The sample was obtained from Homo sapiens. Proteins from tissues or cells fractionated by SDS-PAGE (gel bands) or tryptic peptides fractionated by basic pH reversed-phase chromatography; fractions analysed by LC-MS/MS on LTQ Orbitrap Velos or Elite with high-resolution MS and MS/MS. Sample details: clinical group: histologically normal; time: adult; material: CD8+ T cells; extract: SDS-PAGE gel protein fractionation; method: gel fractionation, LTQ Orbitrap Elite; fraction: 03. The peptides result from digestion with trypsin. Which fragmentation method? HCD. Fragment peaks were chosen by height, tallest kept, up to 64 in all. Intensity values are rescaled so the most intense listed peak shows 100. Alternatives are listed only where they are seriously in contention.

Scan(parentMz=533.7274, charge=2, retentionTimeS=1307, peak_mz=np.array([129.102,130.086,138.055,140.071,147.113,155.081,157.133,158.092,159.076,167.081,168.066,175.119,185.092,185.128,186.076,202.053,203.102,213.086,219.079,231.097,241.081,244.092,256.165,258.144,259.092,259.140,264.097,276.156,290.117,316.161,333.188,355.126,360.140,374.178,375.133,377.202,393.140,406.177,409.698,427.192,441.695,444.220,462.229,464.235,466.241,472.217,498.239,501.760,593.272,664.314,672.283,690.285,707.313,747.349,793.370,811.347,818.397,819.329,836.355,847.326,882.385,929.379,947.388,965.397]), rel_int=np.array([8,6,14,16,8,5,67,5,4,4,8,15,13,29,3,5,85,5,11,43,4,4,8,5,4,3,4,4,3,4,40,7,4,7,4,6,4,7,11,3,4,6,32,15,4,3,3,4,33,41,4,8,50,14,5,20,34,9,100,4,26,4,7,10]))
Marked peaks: y1-NH3 158.092, int GT 159.076, y1 175.119, a2 203.102, b2-H2O 213.086, b2 231.097, int EE-H2O 241.081, int EN 244.092, int EE 259.092, y2-NH3 259.140, y3-NH3 316.161, y3 333.188, b3 360.140, int ENM 375.133, y4-H2O 444.220, y4 462.229, y5 593.272, y6-NH3 690.285, y6 707.313, y7-NH3 819.329, y7 836.355, y8-H2O 947.388, y8 965.397
Ranking:
1) TEENMEGTR - 99%
Calculated monoisotopic mass: 1065.4397 Da
Error: +0.5 ppm
Protein: Biorientation of chromosomes in cell division protein 1-like 1 (BOD1L1, Q8NFC6)
Residues whose order the peaks leave open: G7-T8